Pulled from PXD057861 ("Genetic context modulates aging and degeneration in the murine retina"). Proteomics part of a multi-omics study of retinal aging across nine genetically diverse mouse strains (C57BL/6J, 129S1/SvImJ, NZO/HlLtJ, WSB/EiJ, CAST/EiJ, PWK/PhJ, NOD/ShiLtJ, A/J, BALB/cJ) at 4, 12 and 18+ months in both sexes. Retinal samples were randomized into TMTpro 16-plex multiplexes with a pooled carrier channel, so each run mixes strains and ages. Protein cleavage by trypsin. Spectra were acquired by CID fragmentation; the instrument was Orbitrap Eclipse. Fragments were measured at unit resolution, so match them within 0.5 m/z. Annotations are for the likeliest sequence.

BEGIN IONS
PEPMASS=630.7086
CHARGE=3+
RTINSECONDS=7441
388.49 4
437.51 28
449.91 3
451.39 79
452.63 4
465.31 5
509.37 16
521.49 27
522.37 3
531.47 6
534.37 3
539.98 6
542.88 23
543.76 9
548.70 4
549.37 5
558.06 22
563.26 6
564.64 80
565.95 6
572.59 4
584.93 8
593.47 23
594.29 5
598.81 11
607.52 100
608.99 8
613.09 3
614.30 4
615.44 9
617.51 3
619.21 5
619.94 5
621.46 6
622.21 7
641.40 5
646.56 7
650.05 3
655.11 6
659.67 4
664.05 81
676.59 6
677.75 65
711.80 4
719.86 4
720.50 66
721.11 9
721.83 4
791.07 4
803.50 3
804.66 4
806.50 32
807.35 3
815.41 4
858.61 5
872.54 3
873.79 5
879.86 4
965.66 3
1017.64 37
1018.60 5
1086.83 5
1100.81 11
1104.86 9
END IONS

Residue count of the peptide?
It contains 10 residues.

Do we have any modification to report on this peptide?
Yes. On the peptide: a TMTpro tag on the N-terminus and a TMTpro tag on K10.

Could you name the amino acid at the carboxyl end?
Lysine (K)

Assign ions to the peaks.
| m/z | ion |
|---|---|
| 451.39 | y1 |
| 564.64 | y2 |
| 677.75 | y3 |
| 873.79 | y5 |
| 437.51 | y5++ |
| 542.88 | y7++ |
| 806.50 | b3 |
| 1017.64 | b5 |
| 509.37 | b5++ |
| 558.06 | b6++ |
| 607.52 | b7++ |
| 664.05 | b8++ |
| 720.50 | b9++ |
| 807.35 | b3 isotope |
| 1018.60 | b5 isotope |

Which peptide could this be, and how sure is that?
(+304.21)-WEWPNPVLLK(+304.21) (prob. 99%)

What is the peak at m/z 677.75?
m/z 677.75: y3, the last 3 residues (LLK), charge 1+.

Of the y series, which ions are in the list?
y1, y2, y3, y5 and y7.

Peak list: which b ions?
b3, b5, b6, b7, b8 and b9.

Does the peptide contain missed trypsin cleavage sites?
None were missed.